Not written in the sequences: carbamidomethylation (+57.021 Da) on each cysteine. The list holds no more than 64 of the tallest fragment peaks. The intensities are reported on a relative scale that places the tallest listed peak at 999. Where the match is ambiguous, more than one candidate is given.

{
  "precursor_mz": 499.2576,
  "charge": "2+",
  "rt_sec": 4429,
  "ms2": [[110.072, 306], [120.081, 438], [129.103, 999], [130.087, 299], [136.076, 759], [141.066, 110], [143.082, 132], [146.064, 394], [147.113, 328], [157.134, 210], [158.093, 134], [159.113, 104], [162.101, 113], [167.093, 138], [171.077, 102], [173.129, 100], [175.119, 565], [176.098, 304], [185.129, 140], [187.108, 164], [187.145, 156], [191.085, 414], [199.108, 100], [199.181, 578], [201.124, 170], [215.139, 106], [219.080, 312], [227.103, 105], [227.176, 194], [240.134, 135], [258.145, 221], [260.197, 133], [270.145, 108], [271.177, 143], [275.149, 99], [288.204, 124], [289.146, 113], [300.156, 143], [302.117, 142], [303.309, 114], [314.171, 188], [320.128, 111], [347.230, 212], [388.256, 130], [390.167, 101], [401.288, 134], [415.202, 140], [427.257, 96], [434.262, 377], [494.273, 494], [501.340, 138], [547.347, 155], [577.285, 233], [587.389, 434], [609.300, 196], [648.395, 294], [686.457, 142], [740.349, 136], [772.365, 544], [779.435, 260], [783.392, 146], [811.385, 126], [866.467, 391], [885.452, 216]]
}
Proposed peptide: MSMTLSSLK
Match confidence: 99%
Modified residues: none
Elemental formula: C41H76N10O14S2
Error: +2.3 ppm
Matched intensity: 30%
Bonds covered: 8 of 8
Source protein: Cytosolic phospholipase A2 (Pla2g4a, P47713)
Residues: 308-316
Measured neutral mass: 996.501 Da
Order taken from the database: none
Assigned peaks: 129.103 (y1-18), 130.087 (y1-17), 147.113 (y1), 191.085 (a2), 219.080 (b2), 260.197 (y2), 302.117 (int SMT-18), 320.128 (int SMT), 347.230 (y3), 434.262 (y4), 547.347 (y5), 648.395 (y6), 779.435 (y7), 866.467 (y8)

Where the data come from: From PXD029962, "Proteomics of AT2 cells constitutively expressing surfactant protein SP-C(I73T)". Sample: Mus musculus. Recorded for this sample: strain: C57BL/6J; material: isolated lung alveolar type 2 cells; genotype: Sftpc I73T knock-in (I73T/CreERT). Digest: trypsin. Acquisition details: instrument Q Exactive HF, fragmentation HCD.